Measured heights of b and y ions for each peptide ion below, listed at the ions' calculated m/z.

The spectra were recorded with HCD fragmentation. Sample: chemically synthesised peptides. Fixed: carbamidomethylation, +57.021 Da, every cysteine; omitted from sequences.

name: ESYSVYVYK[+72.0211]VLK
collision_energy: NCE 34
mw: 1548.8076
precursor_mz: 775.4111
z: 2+
data:
  - mz: 147.113
    intensity: 13.4
    ann: "y1"
  - mz: 217.082
    intensity: 21.4
    ann: "b2"
  - mz: 260.197
    intensity: 11.7
    ann: "y2"
  - mz: 359.265
    intensity: 22.8
    ann: "y3"
  - mz: 380.145
    intensity: 8.4
    ann: "b3"
  - mz: 467.177
    intensity: 5.6
    ann: "b4"
  - mz: 559.381
    intensity: 31.7
    ann: "y4"
  - mz: 566.246
    intensity: 2.0
    ann: "b5"
  - mz: 722.445
    intensity: 53.9
    ann: "y5"
  - mz: 821.513
    intensity: 43.6
    ann: "y6"
  - mz: 984.576
    intensity: 100.0
    ann: "y7"
  - mz: 1083.645
    intensity: 25.6
    ann: "y8"
  - mz: 1170.677
    intensity: 38.0
    ann: "y9"
  - mz: 1333.740
    intensity: 7.6
    ann: "y10"

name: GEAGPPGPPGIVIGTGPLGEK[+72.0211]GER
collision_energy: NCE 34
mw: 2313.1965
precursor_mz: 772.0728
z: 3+
data:
  - mz: 175.119
    intensity: 58.4
    ann: "y1"
  - mz: 181.095
    intensity: 5.1
    ann: "y3²⁺"
  - mz: 187.071
    intensity: 82.5
    ann: "b2"
  - mz: 258.108
    intensity: 13.7
    ann: "b3"
  - mz: 315.130
    intensity: 100.0
    ann: "b4"
  - mz: 412.183
    intensity: 18.3
    ann: "b5"
  - mz: 690.342
    intensity: 7.2
    ann: "y5"
  - mz: 747.363
    intensity: 7.8
    ann: "y6"
  - mz: 760.362
    intensity: 7.1
    ann: "b9"
  - mz: 817.384
    intensity: 20.5
    ann: "b10"
  - mz: 860.447
    intensity: 36.5
    ann: "y7"
  - mz: 930.468
    intensity: 17.0
    ann: "b11"
  - mz: 1014.521
    intensity: 9.6
    ann: "y9"

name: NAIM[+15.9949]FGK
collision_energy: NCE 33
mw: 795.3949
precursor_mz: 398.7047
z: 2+
data:
  - mz: 147.113
    intensity: 66.3
    ann: "y1"
  - mz: 186.087
    intensity: 35.1
    ann: "b2"
  - mz: 204.134
    intensity: 66.6
    ann: "y2"
  - mz: 299.171
    intensity: 8.9
    ann: "b3"
  - mz: 306.165
    intensity: 6.6
    ann: "y5²⁺"
  - mz: 351.203
    intensity: 100.0
    ann: "y3"
  - mz: 498.238
    intensity: 91.7
    ann: "y4"
  - mz: 611.322
    intensity: 39.6
    ann: "y5"
  - mz: 682.359
    intensity: 9.4
    ann: "y6"

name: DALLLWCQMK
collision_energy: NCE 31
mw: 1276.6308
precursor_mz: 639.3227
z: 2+
data:
  - mz: 147.113
    intensity: 10.8
    ann: "y1"
  - mz: 187.071
    intensity: 53.5
    ann: "b2"
  - mz: 278.153
    intensity: 6.2
    ann: "y2"
  - mz: 300.155
    intensity: 100.0
    ann: "b3"
  - mz: 376.665
    intensity: 1.1
    ann: "y5²⁺"
  - mz: 406.212
    intensity: 12.8
    ann: "y3"
  - mz: 413.239
    intensity: 28.8
    ann: "b4"
  - mz: 433.207
    intensity: 0.7
    ann: "y6²⁺"
  - mz: 489.749
    intensity: 0.5
    ann: "y7²⁺"
  - mz: 526.324
    intensity: 2.5
    ann: "b5"
  - mz: 546.291
    intensity: 0.2
    ann: "y8²⁺"
  - mz: 566.242
    intensity: 32.5
    ann: "y4"
  - mz: 712.403
    intensity: 0.6
    ann: "b6"
  - mz: 752.322
    intensity: 72.9
    ann: "y5"
  - mz: 865.406
    intensity: 65.2
    ann: "y6"
  - mz: 872.433
    intensity: 1.2
    ann: "b7"
  - mz: 978.490
    intensity: 30.2
    ann: "y7"
  - mz: 1000.492
    intensity: 0.6
    ann: "b8"
  - mz: 1091.574
    intensity: 3.9
    ann: "y8"
  - mz: 1131.533
    intensity: 0.8
    ann: "b9"

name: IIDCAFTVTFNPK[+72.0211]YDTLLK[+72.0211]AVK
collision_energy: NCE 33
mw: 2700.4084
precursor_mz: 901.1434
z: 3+
data:
  - mz: 147.113
    intensity: 23.6
    ann: "y1"
  - mz: 227.175
    intensity: 14.7
    ann: "b2"
  - mz: 246.181
    intensity: 10.4
    ann: "y2"
  - mz: 317.218
    intensity: 21.0
    ann: "y3"
  - mz: 342.202
    intensity: 6.9
    ann: "b3"
  - mz: 517.334
    intensity: 27.2
    ann: "y4"
  - mz: 630.419
    intensity: 23.3
    ann: "y5"
  - mz: 710.408
    intensity: 92.2
    ann: "y11²⁺"
  - mz: 743.503
    intensity: 12.0
    ann: "y6"
  - mz: 844.550
    intensity: 21.1
    ann: "y7"
  - mz: 959.577
    intensity: 50.9
    ann: "y8"
  - mz: 1122.641
    intensity: 100.0
    ann: "y9"
  - mz: 1322.757
    intensity: 12.7
    ann: "y10"
  - mz: 1419.809
    intensity: 69.1
    ann: "y11"
  - mz: 1533.852
    intensity: 8.2
    ann: "y12"

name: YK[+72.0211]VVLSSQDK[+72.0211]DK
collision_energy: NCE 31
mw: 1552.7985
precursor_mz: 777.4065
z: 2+
data:
  - mz: 147.113
    intensity: 17.7
    ann: "y1"
  - mz: 262.140
    intensity: 57.0
    ann: "y2"
  - mz: 364.187
    intensity: 100.0
    ann: "b2"
  - mz: 462.256
    intensity: 13.2
    ann: "y3"
  - mz: 463.255
    intensity: 65.3
    ann: "b3"
  - mz: 562.324
    intensity: 15.1
    ann: "b4"
  - mz: 577.283
    intensity: 24.8
    ann: "y4"
  - mz: 695.875
    intensity: 3.8
    ann: "y11²⁺"
  - mz: 705.341
    intensity: 5.4
    ann: "y5"
  - mz: 762.440
    intensity: 1.5
    ann: "b6"
  - mz: 792.373
    intensity: 25.6
    ann: "y6"
  - mz: 879.405
    intensity: 43.7
    ann: "y7"
  - mz: 992.490
    intensity: 49.0
    ann: "y8"
  - mz: 1091.558
    intensity: 56.0
    ann: "y9"
  - mz: 1092.557
    intensity: 31.7
    ann: "b9"
  - mz: 1190.626
    intensity: 53.3
    ann: "y10"
  - mz: 1292.673
    intensity: 1.1
    ann: "b10"

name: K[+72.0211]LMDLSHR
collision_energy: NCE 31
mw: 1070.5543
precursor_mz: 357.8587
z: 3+
data:
  - mz: 156.593
    intensity: 18.3
    ann: "y2²⁺"
  - mz: 175.119
    intensity: 49.6
    ann: "y1"
  - mz: 200.109
    intensity: 20.0
    ann: "y3²⁺"
  - mz: 223.128
    intensity: 0.6
    ann: "b3²⁺"
  - mz: 256.651
    intensity: 21.5
    ann: "y4²⁺"
  - mz: 280.641
    intensity: 0.5
    ann: "b4²⁺"
  - mz: 312.178
    intensity: 52.8
    ann: "y2"
  - mz: 314.164
    intensity: 10.2
    ann: "y5²⁺"
  - mz: 314.207
    intensity: 38.6
    ann: "b2"
  - mz: 337.183
    intensity: 0.7
    ann: "b5²⁺"
  - mz: 379.684
    intensity: 49.6
    ann: "y6²⁺"
  - mz: 399.210
    intensity: 100.0
    ann: "y3"
  - mz: 436.226
    intensity: 23.0
    ann: "y7²⁺"
  - mz: 445.248
    intensity: 19.5
    ann: "b3"
  - mz: 512.294
    intensity: 33.4
    ann: "y4"
  - mz: 560.275
    intensity: 45.3
    ann: "b4"
  - mz: 627.321
    intensity: 75.0
    ann: "y5"
  - mz: 673.359
    intensity: 1.7
    ann: "b5"
  - mz: 758.361
    intensity: 20.2
    ann: "y6"

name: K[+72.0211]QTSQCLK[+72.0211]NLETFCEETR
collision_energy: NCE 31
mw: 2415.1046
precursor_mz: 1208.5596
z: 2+
data:
  - mz: 175.119
    intensity: 31.8
    ann: "y1"
  - mz: 276.167
    intensity: 22.4
    ann: "y2"
  - mz: 329.182
    intensity: 100.0
    ann: "b2"
  - mz: 405.209
    intensity: 26.7
    ann: "y3"
  - mz: 430.230
    intensity: 35.8
    ann: "b3"
  - mz: 517.262
    intensity: 12.2
    ann: "b4"
  - mz: 534.252
    intensity: 41.7
    ann: "y4"
  - mz: 645.320
    intensity: 11.9
    ann: "b5"
  - mz: 737.864
    intensity: 5.6
    ann: "b11²⁺"
  - mz: 918.435
    intensity: 6.6
    ann: "b7"
  - mz: 950.432
    intensity: 4.6
    ann: "y14²⁺"
  - mz: 993.948
    intensity: 6.1
    ann: "y15²⁺"
  - mz: 1118.551
    intensity: 5.0
    ann: "b8"
  - mz: 1345.678
    intensity: 4.1
    ann: "b10"

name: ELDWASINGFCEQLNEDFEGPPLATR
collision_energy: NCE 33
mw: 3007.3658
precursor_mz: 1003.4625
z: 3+
data:
  - mz: 175.119
    intensity: 26.6
    ann: "y1"
  - mz: 276.167
    intensity: 14.1
    ann: "y2"
  - mz: 327.700
    intensity: 20.4
    ann: "y6²⁺"
  - mz: 347.204
    intensity: 21.1
    ann: "y3"
  - mz: 358.161
    intensity: 12.8
    ann: "b3"
  - mz: 557.341
    intensity: 13.9
    ann: "y5"
  - mz: 615.277
    intensity: 11.7
    ann: "b5"
  - mz: 654.393
    intensity: 55.6
    ann: "y6"
  - mz: 711.415
    intensity: 100.0
    ann: "y7"
  - mz: 840.457
    intensity: 64.7
    ann: "y8"
  - mz: 987.526
    intensity: 29.8
    ann: "y9"
  - mz: 1102.553
    intensity: 32.5
    ann: "y10"
  - mz: 1231.595
    intensity: 22.0
    ann: "y11"
  - mz: 1345.638
    intensity: 34.1
    ann: "y12"
  - mz: 1458.722
    intensity: 23.6
    ann: "y13"

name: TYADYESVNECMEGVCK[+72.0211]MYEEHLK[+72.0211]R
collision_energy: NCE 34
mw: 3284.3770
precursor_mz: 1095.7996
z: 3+
data:
  - mz: 175.119
    intensity: 73.9
    ann: "y1"
  - mz: 265.118
    intensity: 100.0
    ann: "b2"
  - mz: 336.155
    intensity: 19.8
    ann: "b3"
  - mz: 375.235
    intensity: 40.7
    ann: "y2"
  - mz: 451.182
    intensity: 35.6
    ann: "b4"
  - mz: 488.319
    intensity: 40.2
    ann: "y3"
  - mz: 625.378
    intensity: 52.7
    ann: "y4"
  - mz: 754.421
    intensity: 37.6
    ann: "y5"
  - mz: 883.463
    intensity: 39.8
    ann: "y6"
  - mz: 1046.526
    intensity: 73.4
    ann: "y7"
  - mz: 1177.567
    intensity: 50.5
    ann: "y8"
  - mz: 1377.683
    intensity: 25.6
    ann: "y9"